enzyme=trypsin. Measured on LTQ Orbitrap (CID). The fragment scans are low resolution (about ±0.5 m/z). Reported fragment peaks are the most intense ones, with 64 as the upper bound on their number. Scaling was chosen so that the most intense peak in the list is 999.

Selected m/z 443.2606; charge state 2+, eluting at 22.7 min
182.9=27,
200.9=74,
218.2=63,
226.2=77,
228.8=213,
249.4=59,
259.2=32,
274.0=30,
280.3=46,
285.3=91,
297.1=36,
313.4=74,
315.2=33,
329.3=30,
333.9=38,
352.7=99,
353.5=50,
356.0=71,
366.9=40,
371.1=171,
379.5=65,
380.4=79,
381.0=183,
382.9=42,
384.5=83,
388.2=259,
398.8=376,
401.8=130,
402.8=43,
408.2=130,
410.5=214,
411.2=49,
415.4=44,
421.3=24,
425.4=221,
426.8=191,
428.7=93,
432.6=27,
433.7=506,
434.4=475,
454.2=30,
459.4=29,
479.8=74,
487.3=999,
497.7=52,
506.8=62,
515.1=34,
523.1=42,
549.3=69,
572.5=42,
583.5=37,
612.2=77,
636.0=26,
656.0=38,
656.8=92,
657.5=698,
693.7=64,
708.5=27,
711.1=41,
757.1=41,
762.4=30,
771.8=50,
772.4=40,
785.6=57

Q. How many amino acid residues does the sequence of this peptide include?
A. The peptide has 8 residues.

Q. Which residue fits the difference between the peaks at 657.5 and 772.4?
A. Delta = 114.9; match: aspartate (D) (residue mass 115.0).

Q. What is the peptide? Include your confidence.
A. IDGIVNVR
Confidence in the match: very strong, 99%
Alternative assignments: none close

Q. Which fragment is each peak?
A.
- b2, 228.8
- y2, 274.0
- y3-NH3 or a4, 371.1
- b4-H2O, 381.0
- y3, 388.2
- p-H2O 2+, 434.4
- y4, 487.3
- b6, 612.2
- y6, 657.5
- y7, 772.4

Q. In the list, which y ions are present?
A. y2, y3, y4, y6 and y7.

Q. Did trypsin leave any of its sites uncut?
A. None were missed.